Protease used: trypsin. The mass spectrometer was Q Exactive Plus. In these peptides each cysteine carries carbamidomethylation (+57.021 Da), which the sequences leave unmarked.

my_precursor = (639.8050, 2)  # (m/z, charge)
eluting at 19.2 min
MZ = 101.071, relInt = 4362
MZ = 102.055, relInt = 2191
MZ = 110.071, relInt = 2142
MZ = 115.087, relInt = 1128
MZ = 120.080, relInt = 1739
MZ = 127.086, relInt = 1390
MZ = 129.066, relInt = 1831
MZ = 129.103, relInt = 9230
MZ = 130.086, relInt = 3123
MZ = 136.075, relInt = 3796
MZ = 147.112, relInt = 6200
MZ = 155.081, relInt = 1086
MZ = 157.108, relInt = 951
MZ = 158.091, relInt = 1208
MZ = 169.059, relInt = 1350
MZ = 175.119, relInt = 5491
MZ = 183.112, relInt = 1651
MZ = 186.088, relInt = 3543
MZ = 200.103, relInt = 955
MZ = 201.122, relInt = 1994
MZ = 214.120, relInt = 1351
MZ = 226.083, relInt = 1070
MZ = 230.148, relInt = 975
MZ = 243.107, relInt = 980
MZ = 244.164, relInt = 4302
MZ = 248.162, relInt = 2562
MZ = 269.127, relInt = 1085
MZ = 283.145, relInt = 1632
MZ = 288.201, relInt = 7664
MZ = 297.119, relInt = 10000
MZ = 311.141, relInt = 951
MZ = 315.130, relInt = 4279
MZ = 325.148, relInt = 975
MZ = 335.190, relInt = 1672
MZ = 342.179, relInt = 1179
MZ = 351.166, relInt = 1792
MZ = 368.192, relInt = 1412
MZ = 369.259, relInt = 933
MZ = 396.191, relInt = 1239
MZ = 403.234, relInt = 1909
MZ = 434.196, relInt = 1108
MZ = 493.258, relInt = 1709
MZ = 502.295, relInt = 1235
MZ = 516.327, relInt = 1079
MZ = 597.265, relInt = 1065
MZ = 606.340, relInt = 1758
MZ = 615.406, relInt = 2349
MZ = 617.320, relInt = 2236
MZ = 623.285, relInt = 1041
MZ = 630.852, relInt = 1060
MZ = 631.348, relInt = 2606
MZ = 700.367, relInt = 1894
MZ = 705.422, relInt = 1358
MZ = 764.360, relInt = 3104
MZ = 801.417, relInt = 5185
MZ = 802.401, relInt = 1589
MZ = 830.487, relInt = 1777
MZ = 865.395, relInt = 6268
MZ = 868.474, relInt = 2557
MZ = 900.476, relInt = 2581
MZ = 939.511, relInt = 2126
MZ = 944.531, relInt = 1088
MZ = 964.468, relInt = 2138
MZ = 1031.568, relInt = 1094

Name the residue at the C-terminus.
Arginine (R).

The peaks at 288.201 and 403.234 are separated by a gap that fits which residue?
The spacing of 115.033 matches aspartate (D), whose residue mass is 115.027.

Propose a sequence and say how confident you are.
  EGQVTM[Oxidation]DVDLR: 0.99

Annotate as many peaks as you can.
y1 175.119 | y2 288.201 | y3 403.234 | y4 502.295 | y5 617.320 | y6 764.360 | y7 865.395 | y8 964.468 | b3 315.130 | y1-H2O 157.108 | y1-NH3 158.091 | y8-CH4SO 900.476 | b2-H2O 169.059 | b3-H2O 297.119 | b4-H2O 396.191 | a1 102.055 | imm. Q 101.071

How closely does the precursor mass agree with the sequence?
m/z calculated: 639.8034. Resulting error: +2.6 ppm.